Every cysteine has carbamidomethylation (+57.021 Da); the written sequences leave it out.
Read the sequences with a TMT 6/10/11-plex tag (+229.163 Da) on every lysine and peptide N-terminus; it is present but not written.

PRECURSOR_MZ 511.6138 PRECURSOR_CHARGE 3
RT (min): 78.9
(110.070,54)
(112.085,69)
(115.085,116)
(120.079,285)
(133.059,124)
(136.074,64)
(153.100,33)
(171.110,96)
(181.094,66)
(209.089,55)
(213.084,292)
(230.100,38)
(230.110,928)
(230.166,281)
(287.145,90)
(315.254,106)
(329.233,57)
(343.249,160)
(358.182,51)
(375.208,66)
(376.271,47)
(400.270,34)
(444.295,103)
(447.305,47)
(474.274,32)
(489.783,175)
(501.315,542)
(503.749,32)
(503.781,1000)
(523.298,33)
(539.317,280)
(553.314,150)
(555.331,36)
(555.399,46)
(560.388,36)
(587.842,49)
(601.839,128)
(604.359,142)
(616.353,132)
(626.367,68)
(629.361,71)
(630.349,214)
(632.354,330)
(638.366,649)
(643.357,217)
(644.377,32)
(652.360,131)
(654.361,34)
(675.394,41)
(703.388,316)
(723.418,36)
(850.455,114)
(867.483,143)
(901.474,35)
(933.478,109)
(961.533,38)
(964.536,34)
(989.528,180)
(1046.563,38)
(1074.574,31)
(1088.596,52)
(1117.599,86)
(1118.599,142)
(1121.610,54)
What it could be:
#1 LTGMAFRVPTPN	high, 99%
Modified residues: only the fixed ones
Monoisotopic mass: 1531.8384 Da
Explained intensity: 63%
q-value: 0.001
Specificity: one end was not made by the enzyme
Order not fixed by the main ion series: none
Explained peaks: 133.059 y1 +N, 230.110 y2 +P, 901.474 y8, 343.249 b1 +L, 444.295 b2 +T, 501.315 b3 +G, 632.354 b4 +M, 703.388 b5 +A, 850.455 b6 +F, 503.781 b7++ +R, 553.314 b8++ +V, 601.839 b9++ +P, 652.360 b10++ +T, 213.084 y2-NH3, 989.528 b7-NH3, 1088.596 b8-NH3, 643.357 b10-H2O++, 315.254 a1, 604.359 a4, 675.394 a5, 375.208 AFR internal, 474.274 AFRV internal, 112.085 immonium R-NH3, 120.079 immonium F, 230.166 intact tag

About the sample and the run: The sample originates from Mus musculus. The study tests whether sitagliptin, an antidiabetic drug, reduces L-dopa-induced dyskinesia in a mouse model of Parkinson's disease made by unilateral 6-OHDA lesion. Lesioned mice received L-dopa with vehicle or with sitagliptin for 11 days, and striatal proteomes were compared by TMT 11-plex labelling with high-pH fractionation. Sample conditions: run type: fraction series; material: striatum; mixed conditions: vehicle + L-dopa and sitagliptin + L-dopa; fraction: fraction 01. Digestion enzyme: trypsin. Measured on Orbitrap Exploris 240 (HCD).